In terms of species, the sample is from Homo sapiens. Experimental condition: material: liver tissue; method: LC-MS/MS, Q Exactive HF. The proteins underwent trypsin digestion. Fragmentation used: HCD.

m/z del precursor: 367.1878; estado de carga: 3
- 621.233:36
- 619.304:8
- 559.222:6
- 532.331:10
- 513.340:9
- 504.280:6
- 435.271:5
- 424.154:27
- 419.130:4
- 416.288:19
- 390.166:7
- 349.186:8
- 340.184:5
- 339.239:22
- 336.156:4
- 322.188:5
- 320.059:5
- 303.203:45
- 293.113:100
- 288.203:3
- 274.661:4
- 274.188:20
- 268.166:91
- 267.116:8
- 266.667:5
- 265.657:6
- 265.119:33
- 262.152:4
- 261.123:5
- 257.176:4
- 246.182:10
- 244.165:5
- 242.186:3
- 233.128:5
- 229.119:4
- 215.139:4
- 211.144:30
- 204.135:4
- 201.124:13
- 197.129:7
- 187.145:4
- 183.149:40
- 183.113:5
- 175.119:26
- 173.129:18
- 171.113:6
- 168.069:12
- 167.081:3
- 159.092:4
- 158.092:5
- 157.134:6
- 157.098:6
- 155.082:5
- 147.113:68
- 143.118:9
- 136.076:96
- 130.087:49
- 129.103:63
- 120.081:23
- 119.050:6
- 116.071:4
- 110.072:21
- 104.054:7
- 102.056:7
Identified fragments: y1 +K 147.11; y2 +V 246.18; y3 +G 303.20; y4 +L 416.29; y5 +P 513.34; y5^2+ 257.18; b2 +YE 293.11; b3 +M 424.15; y1-H2O 129.10; y1-NH3 130.09; a2 265.12; int LG-CO 143.12; int GV 157.10; int LG 171.11; int PL-CO 183.15; int PL 211.14; int YP-CO 233.13; int YP 261.12; int PLG 268.17; immonium E 102.06; immonium M 104.05; immonium Y 136.08
Peptide candidates:
- YEMYPLGVK (near certain, 99%)
PTMs: none
Elemental formula: C52H78N10O14S
Theoretical neutral mass: 1098.5420 Da
Mass error: -0.4 ppm
Backbone bonds with an ion: 7 of 8
Organism: Homo sapiens
Precursor neutral mass: 1098.542 Da
Stretches of unproven order: Y1-E2